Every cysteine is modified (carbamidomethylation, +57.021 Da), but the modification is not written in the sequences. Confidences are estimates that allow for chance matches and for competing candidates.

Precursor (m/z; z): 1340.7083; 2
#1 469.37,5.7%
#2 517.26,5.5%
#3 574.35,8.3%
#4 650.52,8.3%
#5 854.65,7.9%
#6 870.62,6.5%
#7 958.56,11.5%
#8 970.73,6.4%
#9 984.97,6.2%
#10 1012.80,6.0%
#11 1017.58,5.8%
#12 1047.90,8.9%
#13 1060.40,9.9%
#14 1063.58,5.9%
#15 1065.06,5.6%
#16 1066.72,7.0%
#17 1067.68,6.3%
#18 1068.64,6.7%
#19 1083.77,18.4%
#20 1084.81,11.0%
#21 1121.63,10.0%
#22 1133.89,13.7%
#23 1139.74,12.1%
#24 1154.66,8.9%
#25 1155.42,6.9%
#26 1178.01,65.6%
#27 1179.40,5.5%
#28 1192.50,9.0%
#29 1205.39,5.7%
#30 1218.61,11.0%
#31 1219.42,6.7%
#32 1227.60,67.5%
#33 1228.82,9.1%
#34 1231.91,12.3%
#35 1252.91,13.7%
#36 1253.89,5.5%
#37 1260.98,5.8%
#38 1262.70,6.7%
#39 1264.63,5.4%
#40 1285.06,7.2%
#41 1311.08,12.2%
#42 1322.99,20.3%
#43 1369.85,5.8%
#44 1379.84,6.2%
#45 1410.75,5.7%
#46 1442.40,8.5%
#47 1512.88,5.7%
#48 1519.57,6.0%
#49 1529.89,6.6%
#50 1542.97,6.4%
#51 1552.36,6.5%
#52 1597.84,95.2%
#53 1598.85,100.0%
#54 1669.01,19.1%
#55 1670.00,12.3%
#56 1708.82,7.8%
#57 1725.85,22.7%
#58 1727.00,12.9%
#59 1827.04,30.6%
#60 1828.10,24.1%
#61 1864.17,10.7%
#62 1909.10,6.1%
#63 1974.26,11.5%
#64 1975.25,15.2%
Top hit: LNVPLIGFTGAPFTLASYMIEGGPSK
Confidence: fairly confident, 90%
Other candidates: -
Formula: C125H194N28O35S | Error: +1.4 ppm | Share of listed intensity explained: 66% | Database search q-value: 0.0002 | Source protein: Uroporphyrinogen decarboxylase (hemE, A6QI15) | Protein positions: 135-160 | Species: Staphylococcus aureus | Measured neutral mass: 2679.402 Da | Stretches of unproven order: L1-N2, P4-I6, P12-T14, S17-I20, E21-K26
Fragment annotation:
- 574.35: y6
- 1068.64: y10
- 1139.74: y11 +A
- 1252.91: y12 +L
- 1597.84: y15 +PFT
- 1669.01: y16 +A
- 1725.85: y17 +G
- 1827.04: y18 +T
- 1974.26: y19 +F
- 1178.01: y23²⁺
- 1227.60: y24²⁺ +V
- 650.52: b6
- 854.65: b8 +GF
- 1012.80: b10 +TG
- 1083.77: b11 +A
- 1121.63: y11-H2O
- 1066.72: b11-NH3
- 1410.75: b14-H2O
- 1084.81: b11 13C
- 1253.89: y12 13C
- 1598.85: y15 13C
- 1670.00: y16 13C
- 1727.00: y17 13C
- 1828.10: y18 13C
- 1975.25: y19 13C

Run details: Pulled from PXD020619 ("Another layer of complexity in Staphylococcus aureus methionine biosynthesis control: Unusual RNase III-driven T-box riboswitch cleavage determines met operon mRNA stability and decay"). Sampled organism(s): Staphylococcus aureus subsp. aureus str. Newman. Digestion enzyme: trypsin. The spectra were recorded with CID fragmentation. Fragment m/z values are accurate only to about 0.5.